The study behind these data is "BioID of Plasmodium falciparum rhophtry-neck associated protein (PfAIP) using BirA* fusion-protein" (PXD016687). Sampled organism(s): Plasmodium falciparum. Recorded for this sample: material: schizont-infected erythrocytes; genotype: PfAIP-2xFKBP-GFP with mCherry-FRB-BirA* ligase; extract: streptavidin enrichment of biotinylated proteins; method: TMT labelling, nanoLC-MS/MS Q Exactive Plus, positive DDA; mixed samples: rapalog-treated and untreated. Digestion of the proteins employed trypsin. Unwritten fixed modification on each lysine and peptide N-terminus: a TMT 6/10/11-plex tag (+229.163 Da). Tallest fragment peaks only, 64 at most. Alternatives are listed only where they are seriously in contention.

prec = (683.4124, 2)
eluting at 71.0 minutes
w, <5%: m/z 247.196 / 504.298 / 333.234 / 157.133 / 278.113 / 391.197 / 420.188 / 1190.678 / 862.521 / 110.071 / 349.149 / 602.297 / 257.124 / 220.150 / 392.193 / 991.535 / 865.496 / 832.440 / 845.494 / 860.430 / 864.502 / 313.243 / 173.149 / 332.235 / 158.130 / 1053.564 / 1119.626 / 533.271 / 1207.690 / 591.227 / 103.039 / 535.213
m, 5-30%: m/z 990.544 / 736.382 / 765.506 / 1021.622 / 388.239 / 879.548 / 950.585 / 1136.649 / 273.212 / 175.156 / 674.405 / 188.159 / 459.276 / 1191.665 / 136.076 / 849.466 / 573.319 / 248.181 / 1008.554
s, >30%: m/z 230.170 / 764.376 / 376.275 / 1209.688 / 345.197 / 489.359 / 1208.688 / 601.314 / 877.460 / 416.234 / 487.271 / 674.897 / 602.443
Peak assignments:
y1 +K: 376.275
y2 +L: 489.359
y3 +I: 602.443
y4 +Y: 765.506
y5 +N: 879.548
y6 +A: 950.585
y7 +A: 1021.622
b1 +D: 345.197
b2 +A: 416.234
b3 +A: 487.271
b4 +N: 601.314
b5 +Y: 764.376
b6 +I: 877.460
b7 +L: 990.544
y5-NH3: 862.521
b6-NH3: 860.430
a2: 388.239
a3: 459.276
a4: 573.319
a5: 736.382
a6: 849.466
prec-H2O 2+: 674.405
prec-NH3 2+: 674.897
internal AAN: 257.124
internal NY: 278.113
internal ANY: 349.149
internal NYI: 391.197
internal AANY: 420.188
Imm-Y: 136.076
cleaved tag: 230.170
Candidate: DAANYILK
Match confidence: near certain
Elemental formula: C57[13C]8H106N12[15N]2O17
Calculated monoisotopic mass: 1364.8069 Da
Share of listed intensity explained: 76%
Cleavages seen: 7 of 7
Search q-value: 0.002
Protein: Plasmodium RESA N-terminal domain-containing protein (PF3D7_0401800, Q8I207)
Location: 348-355
Observed mass: 1364.810 Da